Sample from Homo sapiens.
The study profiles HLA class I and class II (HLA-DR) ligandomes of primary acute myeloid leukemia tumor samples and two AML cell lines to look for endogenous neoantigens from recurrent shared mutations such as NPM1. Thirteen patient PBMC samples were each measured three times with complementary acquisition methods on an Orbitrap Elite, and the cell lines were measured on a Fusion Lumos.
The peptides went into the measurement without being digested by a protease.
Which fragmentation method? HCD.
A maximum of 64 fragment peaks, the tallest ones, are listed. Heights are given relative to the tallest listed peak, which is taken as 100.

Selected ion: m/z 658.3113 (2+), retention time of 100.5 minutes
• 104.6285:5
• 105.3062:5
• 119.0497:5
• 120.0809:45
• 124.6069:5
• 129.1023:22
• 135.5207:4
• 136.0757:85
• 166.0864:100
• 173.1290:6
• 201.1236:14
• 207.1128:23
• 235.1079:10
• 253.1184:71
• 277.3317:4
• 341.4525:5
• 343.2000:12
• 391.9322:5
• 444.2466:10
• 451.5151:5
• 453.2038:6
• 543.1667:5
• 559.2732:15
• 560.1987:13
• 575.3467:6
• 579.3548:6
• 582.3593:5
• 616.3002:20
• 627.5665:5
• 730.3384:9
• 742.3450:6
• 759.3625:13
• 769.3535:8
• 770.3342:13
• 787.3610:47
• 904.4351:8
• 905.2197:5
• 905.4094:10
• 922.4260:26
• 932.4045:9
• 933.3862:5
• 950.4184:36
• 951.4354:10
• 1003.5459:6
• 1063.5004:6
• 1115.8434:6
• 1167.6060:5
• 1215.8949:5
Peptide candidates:
- KVDTDGNGYISF: high
PTMs: none
Chemical formula: C58H86N14O21
Precursor mass error: -0.9 ppm
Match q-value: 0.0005
Source protein: Plastin-2 (LCP1, P13796)
Position in protein: 20-31
Species: Homo sapiens
Neutral mass: 1314.608 Da
Explained peaks: imm(F) = 120.0809 | imm(Y) = 136.0757 | y1 = 166.0864 | int. IS-CO = 173.1290 | int. IS = 201.1236 | y2-H2O = 235.1079 | y2 = 253.1184 | b3 = 343.2000 | b4 = 444.2466 | b5 = 559.2732 | b6 = 616.3002 | b7 = 730.3384 | a8 = 759.3625 | b8-H2O = 769.3535 | b8-NH3 = 770.3342 | b8 = 787.3610 | a9 = 922.4260 | b9-H2O = 932.4045 | b9-NH3 = 933.3862 | b9 = 950.4184 | b10 = 1063.5004